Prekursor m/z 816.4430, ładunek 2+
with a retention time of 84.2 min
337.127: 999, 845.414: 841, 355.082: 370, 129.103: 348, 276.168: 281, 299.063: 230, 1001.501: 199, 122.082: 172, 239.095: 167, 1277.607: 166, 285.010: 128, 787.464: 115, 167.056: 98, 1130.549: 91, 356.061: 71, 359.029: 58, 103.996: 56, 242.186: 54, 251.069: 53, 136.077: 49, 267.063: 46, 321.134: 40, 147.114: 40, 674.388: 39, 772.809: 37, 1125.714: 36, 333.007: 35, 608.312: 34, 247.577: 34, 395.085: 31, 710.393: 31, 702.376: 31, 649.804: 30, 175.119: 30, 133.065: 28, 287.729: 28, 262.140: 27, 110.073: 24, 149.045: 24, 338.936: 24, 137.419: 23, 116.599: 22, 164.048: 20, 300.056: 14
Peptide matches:
  LKIFEGVPPPYDTR, 99%
Precursor mass error: -0.3 ppm
Share of listed intensity explained: 35%
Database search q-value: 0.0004
Measured neutral mass: 1630.871 Da
Stretches of unproven order: L1-K2, G6-V7, P8-D12
Peak identities: imm. Y = 136.077, y1 = 175.119, b2 = 242.186, y2 = 276.168, b7 = 787.464, y7 = 845.414, y9 = 1001.501, y10 = 1130.549, y11 = 1277.607

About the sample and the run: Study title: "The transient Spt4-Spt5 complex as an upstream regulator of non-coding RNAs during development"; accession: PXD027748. The sample derives from Paramecium tetraurelia. The study examines the role of the Spt4-Spt5 elongation complex in germline non-coding transcription during meiosis in Paramecium tetraurelia. Cells expressing 3xFLAG-tagged Spt4mB or Spt5m, and control cells, were harvested at the start of the sexual cycle, and anti-FLAG pull-downs were analysed by mass spectrometry to identify interacting proteins. Experimental condition: material: whole-cell extract; time: beginning of sexual cycle (meiosis); medium: WGP medium, then starved; extract: anti-FLAG immunoprecipitate. The peptides result from digestion with trypsin. Instrument used: Q Exactive.